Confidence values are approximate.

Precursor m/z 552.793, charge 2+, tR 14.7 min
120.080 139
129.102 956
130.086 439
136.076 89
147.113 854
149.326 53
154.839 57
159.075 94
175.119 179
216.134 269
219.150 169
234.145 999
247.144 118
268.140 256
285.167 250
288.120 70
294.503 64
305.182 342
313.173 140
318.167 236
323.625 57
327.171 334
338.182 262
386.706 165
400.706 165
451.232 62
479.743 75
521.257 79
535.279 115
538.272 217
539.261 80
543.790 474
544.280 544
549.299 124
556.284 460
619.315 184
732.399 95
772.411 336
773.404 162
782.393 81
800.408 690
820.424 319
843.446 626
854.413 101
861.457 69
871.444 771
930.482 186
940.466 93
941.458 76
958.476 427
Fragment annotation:
147.113	y1
234.145	y2
305.182	y3
549.299	y5
820.424	y8
285.167	b2
556.284	b5
327.171	b6^2
800.408	b7
400.706	b7^2
871.444	b8
958.476	b9
479.743	b9^2
129.102	y1-H2O
130.086	y1-NH3
216.134	y2-H2O
619.315	y6-NH3
268.140	b2-NH3
538.272	b5-H2O
539.261	b5-NH3
318.167	b6-H2O^2
782.393	b7-H2O
854.413	b8-NH3
940.466	b9-H2O
941.458	b9-NH3
772.411	a7
843.446	a8
930.482	a9
543.790	parent-H2O^2
544.280	parent-NH3^2
159.075	int. AS
120.080	imm F
Best candidate: QRPSSPFASK
Confidence: 99%
Mods: none
Share of listed intensity explained: 85%
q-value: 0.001
Neutral mass: 1103.571 Da

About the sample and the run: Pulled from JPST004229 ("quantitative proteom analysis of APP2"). The sample comes from Arabidopsis thaliana. Proteolytic enzyme: trypsin. Instrument and fragmentation method: Orbitrap Exploris 480, HCD.